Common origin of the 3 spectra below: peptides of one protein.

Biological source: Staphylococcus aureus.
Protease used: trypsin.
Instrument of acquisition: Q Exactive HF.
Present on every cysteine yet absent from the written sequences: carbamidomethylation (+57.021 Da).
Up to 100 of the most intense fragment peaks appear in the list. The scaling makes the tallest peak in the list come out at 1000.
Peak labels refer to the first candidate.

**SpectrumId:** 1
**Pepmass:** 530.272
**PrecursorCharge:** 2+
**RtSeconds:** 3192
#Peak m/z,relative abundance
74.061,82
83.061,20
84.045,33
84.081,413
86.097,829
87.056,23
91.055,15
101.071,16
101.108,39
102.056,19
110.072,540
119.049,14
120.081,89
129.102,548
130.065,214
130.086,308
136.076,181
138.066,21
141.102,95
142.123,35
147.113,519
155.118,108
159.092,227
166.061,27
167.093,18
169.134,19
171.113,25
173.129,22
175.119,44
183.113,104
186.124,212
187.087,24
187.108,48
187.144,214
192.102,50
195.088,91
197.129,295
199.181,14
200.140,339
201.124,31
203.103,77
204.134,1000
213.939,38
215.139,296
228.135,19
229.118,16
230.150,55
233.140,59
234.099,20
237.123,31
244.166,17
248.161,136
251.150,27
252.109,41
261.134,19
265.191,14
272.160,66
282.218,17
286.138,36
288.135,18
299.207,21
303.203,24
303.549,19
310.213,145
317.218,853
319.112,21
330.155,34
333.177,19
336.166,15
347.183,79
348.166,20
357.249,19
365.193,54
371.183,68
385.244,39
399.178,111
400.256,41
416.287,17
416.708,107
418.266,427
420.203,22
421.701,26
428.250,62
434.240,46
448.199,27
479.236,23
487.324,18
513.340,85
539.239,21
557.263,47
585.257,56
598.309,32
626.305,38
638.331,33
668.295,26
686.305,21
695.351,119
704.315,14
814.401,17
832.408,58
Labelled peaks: {"147.113": "y1", "248.161": "y2", "434.240": "y3", "638.331": "y5", "695.351": "y6", "832.408": "y7", "416.708": "y7^2+", "228.135": "b2", "365.193": "b3", "479.236": "b5", "626.305": "b6", "129.102": "y1-H2O", "130.086": "y1-NH3", "230.150": "y2-H2O", "814.401": "y7-H2O", "347.183": "b3-H2O", "348.166": "b3-NH3", "87.056": "a1", "200.140": "a2", "598.309": "a6", "252.109": "internal HGG", "399.178": "internal HGGF", "448.199": "internal GGFW", "74.061": "immonium T", "84.081": "immonium K-NH3", "86.097": "immonium L/I", "101.108": "immonium K", "110.072": "immonium H", "120.081": "immonium F", "159.092": "immonium W"}
Best match: NIHGGFWTK
Est. probability: 0.99
Lower-ranked matches: -

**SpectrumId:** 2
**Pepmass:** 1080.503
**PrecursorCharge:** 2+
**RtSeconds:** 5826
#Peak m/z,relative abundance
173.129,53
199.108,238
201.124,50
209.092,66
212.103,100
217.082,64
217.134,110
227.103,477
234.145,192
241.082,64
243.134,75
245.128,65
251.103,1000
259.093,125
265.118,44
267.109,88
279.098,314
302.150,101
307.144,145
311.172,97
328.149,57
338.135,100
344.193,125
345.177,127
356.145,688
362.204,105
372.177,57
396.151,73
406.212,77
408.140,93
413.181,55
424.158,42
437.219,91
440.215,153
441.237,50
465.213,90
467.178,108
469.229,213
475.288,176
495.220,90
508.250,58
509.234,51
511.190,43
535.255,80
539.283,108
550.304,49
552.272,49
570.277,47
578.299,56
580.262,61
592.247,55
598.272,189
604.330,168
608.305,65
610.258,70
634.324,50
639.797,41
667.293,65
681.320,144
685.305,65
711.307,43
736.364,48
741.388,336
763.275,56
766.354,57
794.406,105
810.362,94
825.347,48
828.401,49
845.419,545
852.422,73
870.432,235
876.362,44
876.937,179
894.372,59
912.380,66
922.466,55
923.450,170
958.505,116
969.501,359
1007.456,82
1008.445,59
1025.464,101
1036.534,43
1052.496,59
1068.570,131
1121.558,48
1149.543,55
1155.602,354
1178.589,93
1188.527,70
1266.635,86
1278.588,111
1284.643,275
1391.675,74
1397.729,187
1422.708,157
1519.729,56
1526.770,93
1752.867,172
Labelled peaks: {"234.145": "y2", "362.204": "y3", "475.288": "y4", "604.330": "y5", "741.388": "y6", "870.432": "y7", "969.501": "y8", "1068.570": "y9", "1155.602": "y10", "578.299": "y10^2+", "1284.643": "y11", "1397.729": "y12", "1526.770": "y13", "1752.867": "y15", "876.937": "y15^2+", "279.098": "b2", "408.140": "b3", "763.275": "b6", "876.362": "b7", "1007.456": "b17^2+", "344.193": "y3-H2O", "345.177": "y3-NH3", "852.422": "y7-H2O", "1266.635": "y11-H2O", "251.103": "a2", "199.108": "internal EP-CO", "209.092": "internal EP-H2O", "217.082": "internal ES", "227.103": "internal EP", "241.082": "internal EE-H2O", "243.134": "internal EL", "259.093": "internal EE", "267.109": "internal EH", "338.135": "internal EPE-H2O", "356.145": "internal EPE", "372.177": "internal EEL", "396.151": "internal EHE", "469.229": "internal PEEL", "495.220": "internal VEHE", "508.250": "internal HEIQ", "509.234": "internal EHEI", "598.272": "internal PEELE", "685.305": "internal PEELES"}
Best match: DYEPEELESVVEHEIQSK
Est. probability: 0.99
Lower-ranked matches: -

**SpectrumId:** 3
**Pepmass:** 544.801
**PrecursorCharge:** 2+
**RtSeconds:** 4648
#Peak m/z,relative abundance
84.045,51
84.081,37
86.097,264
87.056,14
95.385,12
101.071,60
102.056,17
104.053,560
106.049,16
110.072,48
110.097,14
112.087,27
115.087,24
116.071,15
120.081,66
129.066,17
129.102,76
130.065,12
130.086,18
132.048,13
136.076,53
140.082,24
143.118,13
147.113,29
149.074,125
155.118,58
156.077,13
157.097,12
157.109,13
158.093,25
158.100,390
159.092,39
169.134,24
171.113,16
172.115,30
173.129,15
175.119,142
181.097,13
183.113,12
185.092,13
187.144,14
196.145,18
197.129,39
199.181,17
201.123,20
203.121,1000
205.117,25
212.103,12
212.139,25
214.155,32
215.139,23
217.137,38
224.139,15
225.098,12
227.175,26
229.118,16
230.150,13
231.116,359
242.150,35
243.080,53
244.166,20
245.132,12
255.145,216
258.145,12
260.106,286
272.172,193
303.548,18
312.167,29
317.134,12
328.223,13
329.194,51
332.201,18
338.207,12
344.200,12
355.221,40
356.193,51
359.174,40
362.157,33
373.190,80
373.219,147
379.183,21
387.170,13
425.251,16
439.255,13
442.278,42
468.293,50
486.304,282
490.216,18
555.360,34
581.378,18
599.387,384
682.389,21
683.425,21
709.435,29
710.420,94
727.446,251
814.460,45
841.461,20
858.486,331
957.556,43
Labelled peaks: {"175.119": "y1", "272.172": "y2", "373.219": "y3", "486.304": "y4", "599.387": "y5", "727.446": "y6", "858.486": "y7", "957.556": "y8", "231.116": "b2", "362.157": "b3", "490.216": "b4", "157.109": "y1-H2O", "158.093": "y1-NH3", "255.145": "y2-NH3", "356.193": "y3-NH3", "468.293": "y4-H2O", "581.378": "y5-H2O", "709.435": "y6-H2O", "710.420": "y6-NH3", "355.221": "y6-H2O^2+", "841.461": "y7-NH3", "203.121": "a2", "187.144": "internal LT-CO", "197.129": "internal LT-H2O", "199.181": "internal IL-CO", "214.155": "internal QI-CO", "215.139": "internal LT", "227.175": "internal IL", "242.150": "internal QI", "260.106": "internal MQ", "328.223": "internal ILT", "359.174": "internal VMQ", "373.190": "internal MQI", "84.045": "immonium Q-NH3", "86.097": "immonium L/I", "101.071": "immonium Q", "104.053": "immonium M", "112.087": "immonium R-NH3"}
Best match: MVMQILTPR
Est. probability: 0.99
Lower-ranked matches: -

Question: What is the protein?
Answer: UPF0316 protein SAV1911 (SAV1911, P61543).

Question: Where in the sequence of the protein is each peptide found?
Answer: MVMQILTPR (132-140), NIHGGFWTK (166-174), DYEPEELESVVEHEIQSK (183-200).

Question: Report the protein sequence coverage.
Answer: 36 of the 200 residues, or 18%.